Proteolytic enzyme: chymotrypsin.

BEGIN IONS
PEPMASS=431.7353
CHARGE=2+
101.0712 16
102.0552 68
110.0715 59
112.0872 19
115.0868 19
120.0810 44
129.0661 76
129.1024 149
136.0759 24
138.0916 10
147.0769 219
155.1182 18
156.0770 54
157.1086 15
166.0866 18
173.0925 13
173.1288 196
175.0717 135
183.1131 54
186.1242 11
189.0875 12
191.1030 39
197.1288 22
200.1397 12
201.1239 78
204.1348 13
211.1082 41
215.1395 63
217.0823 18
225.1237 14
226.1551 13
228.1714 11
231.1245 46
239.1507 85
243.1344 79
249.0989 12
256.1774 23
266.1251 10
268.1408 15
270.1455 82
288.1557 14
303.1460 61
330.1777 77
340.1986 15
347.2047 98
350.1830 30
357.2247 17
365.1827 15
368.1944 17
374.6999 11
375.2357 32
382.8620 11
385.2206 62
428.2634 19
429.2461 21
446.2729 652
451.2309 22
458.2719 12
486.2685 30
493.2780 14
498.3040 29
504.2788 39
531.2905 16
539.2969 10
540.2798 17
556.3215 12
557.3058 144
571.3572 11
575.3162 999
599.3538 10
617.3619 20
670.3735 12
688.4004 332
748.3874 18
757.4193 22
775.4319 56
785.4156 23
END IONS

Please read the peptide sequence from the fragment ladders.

The neutral mass calculated from the precursor m/z 431.7353 and charge 2+ is 861.456 Da.

y ladder from the C-terminus, baseline water + proton = 19.018:
y2 191.1030: +172.0852 = a gap consistent with A + T
y3 347.2047: +156.1017 = R
y4 446.2729: +99.0682 = V
y5 575.3162: +129.0433 = E
y6 688.4004: +113.0842 = L/I
y7 775.4319: +87.0315 = S
Remainder from the last y ion to MH+: 87.03 = S

b series, N-terminal residue first, counted from a proton (1.007):
b2 175.0717: +174.0644 = possibly S + S
b3 288.1557: +113.0840 = L/I

Together the steps give SSLEVR(172.0852 Da), with each open stretch written as its mass. Leu and Ile weigh the same, so both are written L.

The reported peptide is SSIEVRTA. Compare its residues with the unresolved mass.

172.0852 = TA (calculated 172.085)
The peptide's calculated mass is 861.456 Da.

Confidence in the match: very strong, 99%
Peak labels:
191.10 y2 +TA
347.20 y3 +R
446.27 y4 +V
575.32 y5 +E
688.40 y6 +I
775.43 y7 +S
175.07 b2 +SS
288.16 b3 +I
173.09 y2-H2O
330.18 y3-NH3
428.26 y4-H2O
429.25 y4-NH3
557.31 y5-H2O
757.42 y7-H2O
270.15 b3-H2O
147.08 a2
173.13 int(SI-CO)
183.11 int(SI-H2O)
201.12 int(SI)
215.14 int(IE-CO)
225.12 int(IE-H2O)
243.13 int(IE)
256.18 int(VR)
357.22 int(VRT)
385.22 int(EVR)
486.27 int(EVRT)
498.30 int(IEVR)
102.06 imm E
112.09 imm R-NH3